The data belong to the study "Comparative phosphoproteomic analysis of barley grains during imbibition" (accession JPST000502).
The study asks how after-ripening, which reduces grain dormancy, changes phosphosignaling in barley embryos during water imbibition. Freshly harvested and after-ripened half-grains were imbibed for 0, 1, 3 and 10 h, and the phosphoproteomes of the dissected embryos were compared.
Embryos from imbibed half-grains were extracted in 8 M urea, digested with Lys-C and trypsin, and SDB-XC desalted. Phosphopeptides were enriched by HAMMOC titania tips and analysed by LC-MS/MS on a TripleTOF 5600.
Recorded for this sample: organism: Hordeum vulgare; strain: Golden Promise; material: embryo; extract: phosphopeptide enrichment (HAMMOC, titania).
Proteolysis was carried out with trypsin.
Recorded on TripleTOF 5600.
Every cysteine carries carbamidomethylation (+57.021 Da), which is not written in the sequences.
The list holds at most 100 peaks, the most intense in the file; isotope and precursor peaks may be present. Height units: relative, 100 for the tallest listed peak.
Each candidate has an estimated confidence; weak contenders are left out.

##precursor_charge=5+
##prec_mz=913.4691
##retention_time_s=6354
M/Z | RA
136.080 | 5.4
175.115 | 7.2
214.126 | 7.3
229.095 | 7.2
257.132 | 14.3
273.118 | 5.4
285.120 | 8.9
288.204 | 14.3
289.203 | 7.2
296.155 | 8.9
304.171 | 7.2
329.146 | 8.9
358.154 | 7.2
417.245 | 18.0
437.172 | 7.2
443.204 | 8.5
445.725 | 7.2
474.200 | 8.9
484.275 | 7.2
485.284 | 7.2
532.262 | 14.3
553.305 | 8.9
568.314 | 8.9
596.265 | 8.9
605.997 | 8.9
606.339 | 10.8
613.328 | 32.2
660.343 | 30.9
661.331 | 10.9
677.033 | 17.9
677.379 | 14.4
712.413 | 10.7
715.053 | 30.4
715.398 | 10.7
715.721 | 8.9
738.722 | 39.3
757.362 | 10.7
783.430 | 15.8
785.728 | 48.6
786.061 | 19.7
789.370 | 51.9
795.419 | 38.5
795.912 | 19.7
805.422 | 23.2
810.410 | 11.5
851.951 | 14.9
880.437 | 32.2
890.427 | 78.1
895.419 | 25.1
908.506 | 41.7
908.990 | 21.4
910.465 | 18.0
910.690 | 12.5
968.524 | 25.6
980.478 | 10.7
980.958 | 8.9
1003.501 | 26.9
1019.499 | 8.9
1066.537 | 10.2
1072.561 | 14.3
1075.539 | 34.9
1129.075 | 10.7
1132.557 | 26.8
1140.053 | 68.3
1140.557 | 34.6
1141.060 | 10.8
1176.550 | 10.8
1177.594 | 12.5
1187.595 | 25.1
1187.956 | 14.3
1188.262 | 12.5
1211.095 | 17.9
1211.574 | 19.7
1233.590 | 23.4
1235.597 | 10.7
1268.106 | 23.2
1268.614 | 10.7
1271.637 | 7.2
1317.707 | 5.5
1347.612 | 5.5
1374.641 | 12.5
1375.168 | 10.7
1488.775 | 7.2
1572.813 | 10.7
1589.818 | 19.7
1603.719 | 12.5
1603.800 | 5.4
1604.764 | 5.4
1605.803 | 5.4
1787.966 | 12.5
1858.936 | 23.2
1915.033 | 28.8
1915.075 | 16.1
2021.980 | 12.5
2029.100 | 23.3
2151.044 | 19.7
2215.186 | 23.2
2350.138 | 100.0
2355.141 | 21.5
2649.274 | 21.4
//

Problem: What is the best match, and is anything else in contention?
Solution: RVVEEVANAHGGRVDILVNNAAEQYVRPCITEITEQDLER, almost certain, 99%

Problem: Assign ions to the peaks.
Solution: internal NN (229.095), internal AEQ (329.146), y3 (417.245), y4 (532.262), b16^3+ (568.314), b17^3+ (605.997), b5 (613.328), y5 (660.343), b19^3+ (677.033), b6 (712.413), b20^3+ (715.053), b21^3+ (738.722), b7 (783.430), y6 (789.370), b15^2+ (795.419), b23^3+ (805.422), b16^2+ (851.951), y14^2+ (880.437), y7 (890.427), b17^2+ (908.506), b9 (968.524), y8 (1003.501), y17-H2O^2+ (1066.537), y17^2+ (1075.539), y9 (1132.557), y18^2+ (1140.053), y18^2+ 13C (1140.557), y18^2+ 13C2 (1141.060), b32^3+ (1187.595), y20^2+ (1211.095), y10 (1233.590), y21^2+ (1268.106), y21^2+ 13C (1268.614), b24^2+ (1271.637), y23^2+ (1374.641), b15-NH3 (1572.813), b15 (1589.818), y15 (1858.936), b18 (1915.033), y16 (2021.980), b19 (2029.100), y19 (2350.138), y22 (2649.274)

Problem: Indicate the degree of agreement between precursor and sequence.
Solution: The calculated m/z is 913.4660, so the error is +3.4 ppm.